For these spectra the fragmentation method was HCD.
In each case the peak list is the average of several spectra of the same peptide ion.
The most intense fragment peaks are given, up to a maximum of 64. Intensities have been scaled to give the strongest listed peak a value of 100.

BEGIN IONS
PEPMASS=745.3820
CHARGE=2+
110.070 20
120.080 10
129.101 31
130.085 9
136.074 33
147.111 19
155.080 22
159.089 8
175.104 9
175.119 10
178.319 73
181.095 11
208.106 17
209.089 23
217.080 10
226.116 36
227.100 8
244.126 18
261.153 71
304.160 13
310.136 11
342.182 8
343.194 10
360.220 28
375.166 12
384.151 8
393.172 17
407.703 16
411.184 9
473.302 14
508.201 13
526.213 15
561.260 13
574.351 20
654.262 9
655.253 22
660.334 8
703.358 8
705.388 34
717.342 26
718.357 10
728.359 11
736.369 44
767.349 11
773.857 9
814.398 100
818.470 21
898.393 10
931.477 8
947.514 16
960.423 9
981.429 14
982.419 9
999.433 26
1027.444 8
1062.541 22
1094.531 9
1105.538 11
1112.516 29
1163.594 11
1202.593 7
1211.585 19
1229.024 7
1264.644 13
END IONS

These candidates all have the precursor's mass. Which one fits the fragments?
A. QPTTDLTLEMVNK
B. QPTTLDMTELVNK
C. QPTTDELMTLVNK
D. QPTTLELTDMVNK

Answer: C

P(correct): 99%
Assigned peaks:
129.101,y1-H2O
130.085,y1-NH3
147.111,y1
208.106,b2-H2O
209.089,b2-NH3
217.080,internal-TD
226.116,b2
244.126,y2-NH3
261.153,y2
310.136,b3-NH3
343.194,y3-NH3
360.220,y3
411.184,b4-NH3
473.302,y4
526.213,b5-NH3
574.351,y5
654.262,b6-H2O
655.253,b6-NH3
705.388,y6
736.369,parent-H2O^2
767.349,b7-H2O
818.470,y7
898.393,b8-H2O
947.514,y8
999.433,b9-H2O
1062.541,y9
1112.516,b10-H2O
1163.594,y10
1211.585,b11-H2O